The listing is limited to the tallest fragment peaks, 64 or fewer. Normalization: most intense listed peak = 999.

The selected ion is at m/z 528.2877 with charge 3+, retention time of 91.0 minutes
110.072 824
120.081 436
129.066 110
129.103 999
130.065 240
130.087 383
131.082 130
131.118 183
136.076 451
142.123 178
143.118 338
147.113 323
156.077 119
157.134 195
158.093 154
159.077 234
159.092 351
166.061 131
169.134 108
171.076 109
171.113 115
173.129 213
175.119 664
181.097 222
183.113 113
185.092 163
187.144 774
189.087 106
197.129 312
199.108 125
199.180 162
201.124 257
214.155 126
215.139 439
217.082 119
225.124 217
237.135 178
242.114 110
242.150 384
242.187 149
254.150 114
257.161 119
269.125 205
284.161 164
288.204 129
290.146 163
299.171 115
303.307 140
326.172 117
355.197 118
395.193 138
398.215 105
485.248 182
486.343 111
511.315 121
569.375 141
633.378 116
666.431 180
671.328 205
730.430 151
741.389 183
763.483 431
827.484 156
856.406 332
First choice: IQLTSALGQWSNHK (fairly high)
Mods: none
Elemental formula: C70H111N21O21
Theoretical neutral mass: 1581.8263 Da
Explained intensity: 31%
Bonds covered: 6 of 13
From protein: Nesprin-1 (Syne1, Q6ZWR6)
Position in protein: 7126-7139
Organism: Mus musculus
Stretches of unproven order: I1-Q2, L3-L7, G8-Q9, N12-H13
Peak labels:
129.10,y1-H2O
110.07,H immonium
242.15,b2
130.09,y1-NH3
159.09,W immonium
856.41,y7
147.11,y1
225.12,b2-NH3
671.33,y5
485.25,y4
214.16,a2
299.17,int(LGQ)
398.22,y3

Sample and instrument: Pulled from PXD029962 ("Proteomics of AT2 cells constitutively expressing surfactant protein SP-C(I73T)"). Derived from Mus musculus. Recorded for this sample: strain: C57BL/6J; material: isolated lung alveolar type 2 cells; genotype: wild type (WT/CreERT). Digest: trypsin. Instrument: Q Exactive HF, HCD.